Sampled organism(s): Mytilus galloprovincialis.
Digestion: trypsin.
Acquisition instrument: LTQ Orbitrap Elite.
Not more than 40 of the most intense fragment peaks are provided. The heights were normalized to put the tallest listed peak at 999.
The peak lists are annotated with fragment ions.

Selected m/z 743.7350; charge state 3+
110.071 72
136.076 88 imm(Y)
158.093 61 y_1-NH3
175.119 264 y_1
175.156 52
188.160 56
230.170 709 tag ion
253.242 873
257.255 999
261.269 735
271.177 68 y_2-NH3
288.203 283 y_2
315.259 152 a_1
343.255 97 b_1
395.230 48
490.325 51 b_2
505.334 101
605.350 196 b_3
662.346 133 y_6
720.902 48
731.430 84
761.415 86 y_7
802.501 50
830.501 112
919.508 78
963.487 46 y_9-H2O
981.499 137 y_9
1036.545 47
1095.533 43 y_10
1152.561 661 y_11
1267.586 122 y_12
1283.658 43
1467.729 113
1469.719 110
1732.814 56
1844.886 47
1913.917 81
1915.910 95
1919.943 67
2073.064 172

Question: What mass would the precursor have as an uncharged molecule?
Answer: The value is 2228.183 Da, the product of (m/z − 1.00728) and 3.

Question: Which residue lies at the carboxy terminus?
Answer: R, that is, arginine.

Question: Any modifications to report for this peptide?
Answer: Yes. Modification list: a TMT 6/10/11-plex tag on the N-terminus and a TMT 6/10/11-plex tag on K4.

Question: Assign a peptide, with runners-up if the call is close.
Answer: (+229.16)-IFDK(+229.16)DGNGYVSASELR [0.99]

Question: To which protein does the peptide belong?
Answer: Sulfhydryl light chain (MGAL_10B060942, A0A8B6HJD5), residues 92 to 107; number of other genes with the same peptide: 1.